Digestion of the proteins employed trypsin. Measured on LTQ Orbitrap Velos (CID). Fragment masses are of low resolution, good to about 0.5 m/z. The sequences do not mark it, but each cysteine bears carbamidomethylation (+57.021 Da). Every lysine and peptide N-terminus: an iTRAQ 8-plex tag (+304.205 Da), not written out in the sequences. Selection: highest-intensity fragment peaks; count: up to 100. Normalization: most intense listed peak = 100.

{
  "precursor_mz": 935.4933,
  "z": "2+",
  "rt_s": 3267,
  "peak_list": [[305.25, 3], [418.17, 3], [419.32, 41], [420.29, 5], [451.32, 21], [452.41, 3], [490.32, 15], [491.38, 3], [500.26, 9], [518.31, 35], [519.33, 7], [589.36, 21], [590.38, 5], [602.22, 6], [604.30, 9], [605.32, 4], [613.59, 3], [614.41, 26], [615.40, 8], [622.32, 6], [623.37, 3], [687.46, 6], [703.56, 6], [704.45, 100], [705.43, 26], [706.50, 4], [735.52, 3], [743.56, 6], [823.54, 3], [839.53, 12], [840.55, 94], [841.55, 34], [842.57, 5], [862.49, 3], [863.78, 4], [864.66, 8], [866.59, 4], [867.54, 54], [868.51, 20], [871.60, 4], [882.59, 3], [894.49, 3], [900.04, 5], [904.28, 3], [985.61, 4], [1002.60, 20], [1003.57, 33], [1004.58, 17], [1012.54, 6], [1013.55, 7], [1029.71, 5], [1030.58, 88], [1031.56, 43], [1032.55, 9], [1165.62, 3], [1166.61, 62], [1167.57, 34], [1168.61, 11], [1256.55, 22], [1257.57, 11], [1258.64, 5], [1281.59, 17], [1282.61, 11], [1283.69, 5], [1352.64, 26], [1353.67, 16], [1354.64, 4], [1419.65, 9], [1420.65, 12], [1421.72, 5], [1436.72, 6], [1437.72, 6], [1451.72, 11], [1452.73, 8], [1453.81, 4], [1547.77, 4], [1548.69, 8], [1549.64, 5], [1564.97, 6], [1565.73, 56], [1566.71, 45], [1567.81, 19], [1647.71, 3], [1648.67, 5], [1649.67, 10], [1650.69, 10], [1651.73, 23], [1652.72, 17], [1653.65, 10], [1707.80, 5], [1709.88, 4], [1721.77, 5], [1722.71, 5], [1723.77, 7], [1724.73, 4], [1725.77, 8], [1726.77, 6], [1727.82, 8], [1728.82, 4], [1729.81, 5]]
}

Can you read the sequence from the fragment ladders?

Neutral precursor mass: 1868.972 Da, from m/z 935.4933 at charge 2+.

y series | from C-terminus | start H2O + H+ (19.018):
y1 451.32: +432.30 = K(+304.21)
y2 614.41: +163.09 = Y
y3 743.56: +129.15 = E
y4 840.55: +96.99 = P
y5 1003.57: +163.02 = Y
y6 1166.61: +163.04 = Y
y7 1281.59: +114.98 = D
y8 1352.64: +71.05 = A
y9 1451.72: +99.08 = V
Mass difference, last y ion to MH+: 418.26 = N with the terminal +304.21

The b ladder begins at 1.007 (a proton) and is read from the N-terminus:
b1 419.32: +418.31 = N with the terminal +304.21
b2 518.31: +98.99 = V
b3 589.36: +71.05 = A
b4 704.45: +115.09 = D
b5 867.54: +163.09 = Y
b6 1030.58: +163.04 = Y
b8 1256.55: +225.97 = maybe E + P, or L/I + L/I; order not shown
b9 1419.65: +163.10 = Y
Spacing between the final b ion and MH+ minus water: 432.32 = K(+304.21)

The sequence assigned to this spectrum is NVADYYPEYK, and its computed mass is 1868.977 Da.

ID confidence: 99%
Assigned peaks: b1+ (419.32), b1+ M+1 (420.29), y1+ (451.32), y1+ M+1 (452.41), a2+ (490.32), b2-H2O+ (500.26), b2+ (518.31), b2+ M+1 (519.33), b3+ (589.36), b3+ M+1 (590.38), y2+ (614.41), y2+ M+1 (615.40), b4-NH3+ (687.46), b4+ (704.45), b4+ M+1 (705.43), y3+ (743.56), y4-NH3+ (823.54), y4+ (840.55), y4+ M+1 (841.55), b5+ (867.54), b5+ M+1 (868.51), y5-H2O+ (985.61), y5+ (1003.57), y5+ M+1 (1004.58), b6-H2O+ (1012.54), b6-NH3+ (1013.55), b6+ (1030.58), b6+ M+1 (1031.56), y6+ (1166.61), y6+ M+1 (1167.57), b8+ (1256.55), b8+ M+1 (1257.57), y7+ (1281.59), y7+ M+1 (1282.61), y8+ (1352.64), y8+ M+1 (1353.67), b9+ (1419.65), y9+ (1451.72), y9+ M+1 (1452.73)